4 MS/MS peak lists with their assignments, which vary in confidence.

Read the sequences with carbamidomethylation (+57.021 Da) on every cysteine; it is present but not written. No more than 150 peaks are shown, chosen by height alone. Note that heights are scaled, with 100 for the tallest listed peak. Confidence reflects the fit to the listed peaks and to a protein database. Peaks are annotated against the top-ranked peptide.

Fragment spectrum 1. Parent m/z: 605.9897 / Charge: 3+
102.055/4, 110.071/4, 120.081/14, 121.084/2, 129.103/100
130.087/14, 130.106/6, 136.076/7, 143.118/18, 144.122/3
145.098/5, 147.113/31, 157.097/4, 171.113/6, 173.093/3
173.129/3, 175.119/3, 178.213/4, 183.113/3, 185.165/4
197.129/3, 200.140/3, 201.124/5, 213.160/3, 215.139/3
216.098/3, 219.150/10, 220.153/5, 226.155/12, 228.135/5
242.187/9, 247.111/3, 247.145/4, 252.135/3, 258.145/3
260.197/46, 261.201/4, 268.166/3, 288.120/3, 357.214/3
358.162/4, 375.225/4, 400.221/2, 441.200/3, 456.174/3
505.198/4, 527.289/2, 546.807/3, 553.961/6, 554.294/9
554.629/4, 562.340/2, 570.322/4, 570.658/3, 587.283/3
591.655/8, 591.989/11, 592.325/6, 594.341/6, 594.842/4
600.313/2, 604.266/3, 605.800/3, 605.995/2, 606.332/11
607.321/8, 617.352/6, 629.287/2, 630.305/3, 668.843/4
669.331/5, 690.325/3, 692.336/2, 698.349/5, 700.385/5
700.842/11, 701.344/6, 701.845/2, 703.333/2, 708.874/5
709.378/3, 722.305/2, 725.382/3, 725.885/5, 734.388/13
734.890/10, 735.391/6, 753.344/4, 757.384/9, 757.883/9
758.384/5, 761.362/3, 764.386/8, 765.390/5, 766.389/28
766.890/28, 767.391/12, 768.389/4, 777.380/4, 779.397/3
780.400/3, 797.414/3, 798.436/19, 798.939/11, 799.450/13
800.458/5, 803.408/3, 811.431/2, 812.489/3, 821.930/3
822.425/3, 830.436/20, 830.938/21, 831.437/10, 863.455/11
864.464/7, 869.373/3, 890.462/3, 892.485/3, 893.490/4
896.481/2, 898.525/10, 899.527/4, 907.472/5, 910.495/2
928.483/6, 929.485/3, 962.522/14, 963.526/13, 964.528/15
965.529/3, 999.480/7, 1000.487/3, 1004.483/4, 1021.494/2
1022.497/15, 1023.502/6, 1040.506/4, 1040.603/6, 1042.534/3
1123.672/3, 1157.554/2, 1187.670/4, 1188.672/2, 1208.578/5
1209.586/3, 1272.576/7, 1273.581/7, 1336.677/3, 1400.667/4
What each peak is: 102.055 (imm E); 129.103 (y1-18); 130.087 (y1-17); 130.106 (y1-18 iso1); 147.113 (y1); 242.187 (y2-18); 260.197 (y2); 261.201 (y2 iso1); 357.214 (y3-18); 358.162 (int. LED); 375.225 (y3); 505.198 (int. M[Oxidation]LED); 553.961 (y14^3); 554.294 (y14^3 iso1); 554.629 (y14^3 iso2); 562.340 (y10-64^2); 594.341 (y10^2); 594.842 (y10^2 iso1); 617.352 (y5); 700.385 (y6-64); 708.874 (y12^2); 709.378 (y12^2 iso1); 734.388 (y13-64^2); 734.890 (y13-64^2 iso1); 735.391 (y13-64^2 iso2); 757.384 (y13-18^2); 757.883 (y13-18^2 iso1); 758.384 (y13-18^2 iso2); 764.386 (y6); 765.390 (y6 iso1); 766.389 (y13^2); 766.890 (y13^2 iso1); 767.391 (y13^2 iso2); 798.436 (y14-64^2); 798.939 (y14-64^2 iso1); 799.450 (y7-64); 800.458 (y7-64 iso1); 821.930 (y14-17^2); 822.425 (y14-17^2 iso1); 830.436 (y14^2); 830.938 (y14^2 iso1); 831.437 (y14^2 iso2); 863.455 (y7); 864.464 (y7 iso1); 898.525 (y8-64); 899.527 (y8-64 iso1); 962.522 (y8); 963.526 (y8 iso1); 964.528 (y8 iso2); 965.529 (y8 iso3); 1123.672 (y10-64); 1187.670 (y10); 1188.672 (y10 iso1)
Candidate: [Acetyl]-IKDDNPKVVM[Oxidation]LEDIK as its M+1 isotope
Posterior probability: 0.99
Lower-ranked matches: nothing close
Intensity explained: 58%
Cleavages seen: 11 of 14

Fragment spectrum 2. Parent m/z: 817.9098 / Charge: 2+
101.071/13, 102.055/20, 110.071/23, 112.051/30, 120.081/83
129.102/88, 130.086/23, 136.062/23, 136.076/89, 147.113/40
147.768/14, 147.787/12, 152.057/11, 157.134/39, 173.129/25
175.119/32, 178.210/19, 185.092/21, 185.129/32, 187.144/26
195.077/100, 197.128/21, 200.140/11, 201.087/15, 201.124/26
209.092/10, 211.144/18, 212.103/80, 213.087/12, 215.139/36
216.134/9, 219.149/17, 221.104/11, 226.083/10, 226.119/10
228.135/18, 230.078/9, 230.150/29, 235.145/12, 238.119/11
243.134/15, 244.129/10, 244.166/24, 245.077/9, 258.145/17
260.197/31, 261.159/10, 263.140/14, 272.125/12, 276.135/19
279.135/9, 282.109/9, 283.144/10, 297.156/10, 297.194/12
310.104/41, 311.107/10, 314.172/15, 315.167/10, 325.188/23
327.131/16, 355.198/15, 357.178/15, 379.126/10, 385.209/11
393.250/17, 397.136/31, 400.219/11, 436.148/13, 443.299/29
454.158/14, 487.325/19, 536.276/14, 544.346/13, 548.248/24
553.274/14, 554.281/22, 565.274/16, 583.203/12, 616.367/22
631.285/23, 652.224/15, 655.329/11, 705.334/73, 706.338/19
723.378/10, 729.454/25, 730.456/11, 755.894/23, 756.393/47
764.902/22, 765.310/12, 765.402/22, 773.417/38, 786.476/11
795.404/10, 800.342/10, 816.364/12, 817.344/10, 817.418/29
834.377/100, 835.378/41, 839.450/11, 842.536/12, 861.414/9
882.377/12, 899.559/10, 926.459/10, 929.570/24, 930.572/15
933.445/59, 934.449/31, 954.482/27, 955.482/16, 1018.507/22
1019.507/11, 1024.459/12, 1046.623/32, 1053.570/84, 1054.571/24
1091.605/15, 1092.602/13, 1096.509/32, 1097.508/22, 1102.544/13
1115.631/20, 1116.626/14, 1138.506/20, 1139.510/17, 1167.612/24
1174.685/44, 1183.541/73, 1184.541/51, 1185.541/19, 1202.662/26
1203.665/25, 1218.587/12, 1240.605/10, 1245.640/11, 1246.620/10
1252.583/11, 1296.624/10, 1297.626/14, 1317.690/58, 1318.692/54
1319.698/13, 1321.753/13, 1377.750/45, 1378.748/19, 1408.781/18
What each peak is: none
Candidate: unknown

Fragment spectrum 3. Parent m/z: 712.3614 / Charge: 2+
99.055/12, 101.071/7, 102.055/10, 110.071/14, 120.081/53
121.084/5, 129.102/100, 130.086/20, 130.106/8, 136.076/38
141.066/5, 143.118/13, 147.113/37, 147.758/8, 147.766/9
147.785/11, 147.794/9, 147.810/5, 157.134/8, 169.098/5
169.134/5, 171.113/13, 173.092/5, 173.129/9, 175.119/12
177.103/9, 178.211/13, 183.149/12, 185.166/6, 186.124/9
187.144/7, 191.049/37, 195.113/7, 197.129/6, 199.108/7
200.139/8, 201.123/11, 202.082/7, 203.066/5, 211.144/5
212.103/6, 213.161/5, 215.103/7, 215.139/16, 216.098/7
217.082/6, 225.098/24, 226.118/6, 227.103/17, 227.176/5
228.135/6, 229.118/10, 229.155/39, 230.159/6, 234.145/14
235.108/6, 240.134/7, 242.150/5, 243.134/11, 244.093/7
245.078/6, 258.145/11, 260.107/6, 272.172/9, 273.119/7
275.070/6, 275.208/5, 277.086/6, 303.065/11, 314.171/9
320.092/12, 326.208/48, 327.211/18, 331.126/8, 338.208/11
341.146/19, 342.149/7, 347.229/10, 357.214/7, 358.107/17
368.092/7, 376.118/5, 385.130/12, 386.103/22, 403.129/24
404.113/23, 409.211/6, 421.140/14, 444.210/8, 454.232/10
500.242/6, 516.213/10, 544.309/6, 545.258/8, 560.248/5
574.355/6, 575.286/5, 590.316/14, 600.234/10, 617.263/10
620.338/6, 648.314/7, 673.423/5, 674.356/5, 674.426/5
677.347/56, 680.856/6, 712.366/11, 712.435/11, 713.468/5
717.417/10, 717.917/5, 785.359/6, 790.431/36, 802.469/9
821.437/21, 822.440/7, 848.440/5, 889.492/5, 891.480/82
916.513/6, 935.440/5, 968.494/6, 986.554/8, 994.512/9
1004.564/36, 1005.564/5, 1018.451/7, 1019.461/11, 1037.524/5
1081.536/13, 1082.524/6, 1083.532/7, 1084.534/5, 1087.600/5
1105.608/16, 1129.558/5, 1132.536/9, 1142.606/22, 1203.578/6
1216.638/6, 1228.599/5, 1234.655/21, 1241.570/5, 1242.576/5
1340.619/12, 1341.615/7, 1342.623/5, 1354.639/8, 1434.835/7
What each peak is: 102.055 (imm E); 129.102 (y1-18); 130.086 (y1-17); 130.106 (y1-18 iso1); 147.113 (y1); 234.145 (y2); 331.126 (int. SNE); 347.229 (y3); 444.210 (int. ISNE); 544.309 (y10-18^2); 590.316 (y5); 677.347 (y6); 790.431 (y7); 891.480 (y8); 986.554 (y9-18); 1004.564 (y9); 1005.564 (y9 iso1); 1087.600 (y10-18); 1105.608 (y10); 1216.638 (y11-18); 1234.655 (y11)
Candidate: [Acetyl]-M[Oxidation]ETLTISNELSK
Posterior probability: 0.90
Lower-ranked matches: nothing close
Intensity explained: 28%
Cleavages seen: 10 of 11

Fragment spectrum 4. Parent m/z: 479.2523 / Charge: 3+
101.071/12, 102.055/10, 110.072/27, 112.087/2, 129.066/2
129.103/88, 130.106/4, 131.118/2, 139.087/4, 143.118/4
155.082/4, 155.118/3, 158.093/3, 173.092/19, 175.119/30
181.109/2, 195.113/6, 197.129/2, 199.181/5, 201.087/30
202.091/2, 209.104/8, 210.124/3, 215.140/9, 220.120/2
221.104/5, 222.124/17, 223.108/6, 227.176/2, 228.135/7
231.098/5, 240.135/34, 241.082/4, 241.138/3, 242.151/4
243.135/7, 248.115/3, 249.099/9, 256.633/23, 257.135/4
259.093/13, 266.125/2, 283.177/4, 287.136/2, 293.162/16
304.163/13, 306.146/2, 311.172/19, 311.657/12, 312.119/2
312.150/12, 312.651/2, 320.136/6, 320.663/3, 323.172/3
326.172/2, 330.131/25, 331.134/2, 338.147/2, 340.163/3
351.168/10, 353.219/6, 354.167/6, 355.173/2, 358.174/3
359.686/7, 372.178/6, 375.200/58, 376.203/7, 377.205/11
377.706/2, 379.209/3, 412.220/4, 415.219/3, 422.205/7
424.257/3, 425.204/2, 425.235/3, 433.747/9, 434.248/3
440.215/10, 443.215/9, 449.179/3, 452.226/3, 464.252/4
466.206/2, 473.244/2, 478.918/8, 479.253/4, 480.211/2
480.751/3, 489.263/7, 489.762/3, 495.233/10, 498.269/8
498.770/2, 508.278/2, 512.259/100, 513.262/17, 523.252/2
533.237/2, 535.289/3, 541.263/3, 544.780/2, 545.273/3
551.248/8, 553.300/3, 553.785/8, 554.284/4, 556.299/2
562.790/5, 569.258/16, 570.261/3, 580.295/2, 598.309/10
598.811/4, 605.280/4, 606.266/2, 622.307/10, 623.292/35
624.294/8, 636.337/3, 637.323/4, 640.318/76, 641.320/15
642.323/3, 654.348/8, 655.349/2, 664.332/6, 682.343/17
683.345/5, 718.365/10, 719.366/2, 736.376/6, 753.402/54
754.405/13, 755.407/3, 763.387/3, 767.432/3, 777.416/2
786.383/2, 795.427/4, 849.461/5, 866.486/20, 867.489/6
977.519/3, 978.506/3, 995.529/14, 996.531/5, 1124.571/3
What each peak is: 101.071 (imm Q); 102.055 (imm E); 110.072 (imm H); 112.087 (imm R-17); 158.093 (y1-17); 173.092 (int. AE-28); 175.119 (y1); 181.109 (int. HA-28); 199.181 (int. LL-28); 201.087 (int. AE); 202.091 (int. AE iso1); 209.104 (int. HA); 215.140 (int. EL-28); 222.124 (b2-18); 223.108 (b2-17); 227.176 (int. LL); 231.098 (int. EE-28); 240.135 (b2); 241.082 (int. EE-18); 241.138 (b2 iso1); 242.151 (int. LQ); 243.135 (int. EL); 256.633 (y4^2); 257.135 (y4^2 iso1); 259.093 (int. EE); 266.125 (int. QH); 283.177 (a3); 287.136 (y2-17); 293.162 (b3-18); 304.163 (y2); 311.172 (b3); 311.657 (y5-18^2); 312.119 (int. AEE-18); 312.150 (y5-17^2); 312.651 (y5-17^2 iso1); 320.136 (int. HAE-18); 320.663 (y5^2); 330.131 (int. AEE); 331.134 (int. AEE iso1); 338.147 (int. HAE); 354.167 (int. EEL-18); 355.173 (int. EEL-18 iso1); 358.174 (y3-17); 372.178 (int. EEL); 375.200 (y3); 376.203 (y3 iso1); 377.205 (y6^2); 377.706 (y6^2 iso1); 379.209 (int. LQH); 412.220 (a4); 422.205 (b4-18); 425.235 (y7-17^2); 433.747 (y7^2); 434.248 (y7^2 iso1); 440.215 (b4); 443.215 (int. AEEL); 466.206 (int. QHAE); 473.244 (parent-17^3); 478.918 (parent^3); 479.253 (parent^3 iso1); 489.263 (y8-18^2); 489.762 (y8-18^2 iso1); 495.233 (y4-17); 498.269 (y8^2); 498.770 (y8^2 iso1); 512.259 (y4); 513.262 (y4 iso1); 541.263 (a5); 551.248 (b5-18); 553.785 (y9-18^2); 554.284 (y9-18^2 iso1); 562.790 (y9^2); 569.258 (b5); 570.261 (b5 iso1); 598.309 (y10^2); 598.811 (y10^2 iso1); 622.307 (y5-18); 623.292 (y5-17); 624.294 (y5-17 iso1); 640.318 (y5); 641.320 (y5 iso1); 642.323 (y5 iso2); 654.348 (a6); 655.349 (a6 iso1); 664.332 (b6-18); 682.343 (b6); 683.345 (b6 iso1); 736.376 (y6-17); 753.402 (y6); 754.405 (y6 iso1); 755.407 (y6 iso2); 767.432 (a7); 777.416 (b7-18); 795.427 (b7); 849.461 (y7-17); 866.486 (y7); 867.489 (y7 iso1); 977.519 (y8-18); 978.506 (y8-17); 995.529 (y8); 996.531 (y8 iso1); 1124.571 (y9)
Candidate: [Glu->pyro-Glu]-EKAEELLQHAER as its M+1 isotope
Posterior probability: 0.99
Lower-ranked matches: nothing close
Intensity explained: 81%
Cleavages seen: 10 of 11

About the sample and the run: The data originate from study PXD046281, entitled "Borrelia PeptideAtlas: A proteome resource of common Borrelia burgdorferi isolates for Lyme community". Origin (species): Borreliella burgdorferi. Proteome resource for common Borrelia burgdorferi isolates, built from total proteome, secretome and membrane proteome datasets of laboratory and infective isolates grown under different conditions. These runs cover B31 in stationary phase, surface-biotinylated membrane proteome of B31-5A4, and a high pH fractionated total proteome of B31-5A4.